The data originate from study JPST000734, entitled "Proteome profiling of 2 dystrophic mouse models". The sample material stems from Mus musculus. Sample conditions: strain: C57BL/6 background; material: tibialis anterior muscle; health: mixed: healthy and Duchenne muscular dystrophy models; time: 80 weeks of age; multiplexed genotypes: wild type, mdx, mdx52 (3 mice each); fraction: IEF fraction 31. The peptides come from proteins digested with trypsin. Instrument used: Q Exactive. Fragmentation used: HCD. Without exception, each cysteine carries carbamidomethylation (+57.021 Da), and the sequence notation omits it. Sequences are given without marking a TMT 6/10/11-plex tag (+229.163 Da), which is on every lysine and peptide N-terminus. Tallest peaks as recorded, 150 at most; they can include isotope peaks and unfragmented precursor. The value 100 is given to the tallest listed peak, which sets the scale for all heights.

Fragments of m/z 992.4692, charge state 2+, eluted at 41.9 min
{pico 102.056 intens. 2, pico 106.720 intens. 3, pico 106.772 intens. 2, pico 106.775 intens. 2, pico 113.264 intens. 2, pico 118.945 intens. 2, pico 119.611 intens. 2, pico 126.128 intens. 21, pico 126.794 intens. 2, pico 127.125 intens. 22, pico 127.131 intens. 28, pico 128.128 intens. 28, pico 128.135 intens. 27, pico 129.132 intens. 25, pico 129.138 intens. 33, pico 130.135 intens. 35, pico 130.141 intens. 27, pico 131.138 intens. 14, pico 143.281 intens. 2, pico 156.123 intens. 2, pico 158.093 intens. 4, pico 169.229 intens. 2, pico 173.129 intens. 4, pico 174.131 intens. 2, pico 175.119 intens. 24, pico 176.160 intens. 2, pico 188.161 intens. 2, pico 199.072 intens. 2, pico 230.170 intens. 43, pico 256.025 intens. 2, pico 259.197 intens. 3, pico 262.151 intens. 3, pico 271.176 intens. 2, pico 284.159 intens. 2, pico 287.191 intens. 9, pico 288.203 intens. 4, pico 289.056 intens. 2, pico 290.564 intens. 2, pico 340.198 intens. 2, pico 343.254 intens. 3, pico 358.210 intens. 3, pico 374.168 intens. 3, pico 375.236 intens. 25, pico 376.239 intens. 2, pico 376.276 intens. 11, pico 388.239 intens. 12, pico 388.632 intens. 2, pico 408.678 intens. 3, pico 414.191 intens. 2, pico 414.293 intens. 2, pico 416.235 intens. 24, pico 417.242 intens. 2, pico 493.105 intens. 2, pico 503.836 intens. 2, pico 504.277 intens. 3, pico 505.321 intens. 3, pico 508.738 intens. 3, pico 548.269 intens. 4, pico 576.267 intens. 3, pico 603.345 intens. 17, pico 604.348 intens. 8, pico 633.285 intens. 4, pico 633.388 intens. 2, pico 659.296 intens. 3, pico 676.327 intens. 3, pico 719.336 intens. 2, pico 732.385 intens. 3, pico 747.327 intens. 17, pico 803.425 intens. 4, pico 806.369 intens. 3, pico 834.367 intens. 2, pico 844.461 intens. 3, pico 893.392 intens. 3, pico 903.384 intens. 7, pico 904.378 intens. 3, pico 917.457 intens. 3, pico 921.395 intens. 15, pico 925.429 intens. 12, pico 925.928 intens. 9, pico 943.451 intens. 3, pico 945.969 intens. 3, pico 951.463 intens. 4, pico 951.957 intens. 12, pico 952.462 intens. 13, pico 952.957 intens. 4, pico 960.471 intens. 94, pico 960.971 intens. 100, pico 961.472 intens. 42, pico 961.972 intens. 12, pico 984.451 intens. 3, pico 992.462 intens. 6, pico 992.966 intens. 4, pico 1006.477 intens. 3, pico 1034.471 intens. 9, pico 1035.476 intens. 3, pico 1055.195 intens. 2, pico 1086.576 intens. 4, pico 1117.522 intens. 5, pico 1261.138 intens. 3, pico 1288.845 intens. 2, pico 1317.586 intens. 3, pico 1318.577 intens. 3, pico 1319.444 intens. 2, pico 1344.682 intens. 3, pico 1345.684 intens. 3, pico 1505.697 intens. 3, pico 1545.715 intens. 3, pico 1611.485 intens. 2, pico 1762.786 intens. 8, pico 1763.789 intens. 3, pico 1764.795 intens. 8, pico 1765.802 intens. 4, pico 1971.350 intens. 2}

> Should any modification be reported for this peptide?
Yes, namely oxidation on M9.

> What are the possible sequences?
GECGNSSLM(ox)AEVESLR
Certainty: 99%

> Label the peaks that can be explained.
102.06 imm E, 126.13 reporter, 127.13 reporter, 127.13 reporter, 128.13 reporter, 128.14 reporter, 129.13 reporter, 129.14 reporter, 130.14 reporter, 130.14 reporter, 131.14 reporter, 158.09 y1-NH3, 175.12 y1, 230.17 cleaved tag, 259.20 a1, 271.18 y2-NH3, 287.19 b1, 288.20 y2, 358.21 y3-NH3, 375.24 y3, 376.24 y3 iso1, 388.24 a2, 416.24 b2, 417.24 b2 iso1, 504.28 y4, 548.27 a3, 576.27 b3, 603.35 y5, 604.35 y5 iso1, 633.29 b4, 676.33 y12++, 719.34 a5, 732.39 y6, 747.33 b5, 803.43 y7, 806.37 a6, 834.37 b6, 893.39 a7, 903.38 b7-H2O, 921.40 b7, 960.47 precursor-CH4SO++, 960.97 precursor-CH4SO++ iso1, 961.47 precursor-CH4SO++ iso2, 961.97 precursor-CH4SO++ iso3, 992.46 precursor++, 992.97 precursor++ iso1, 1006.48 a8, 1034.47 b8, 1035.48 b8 iso1, 1086.58 y10-CH4SO, 1317.59 b11-CH4SO, 1344.68 y13-CH4SO, 1345.68 y13-CH4SO iso1, 1545.72 b13-CH4SO

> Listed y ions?
y1, y2, y3, y4, y5, y6, y7 and y12.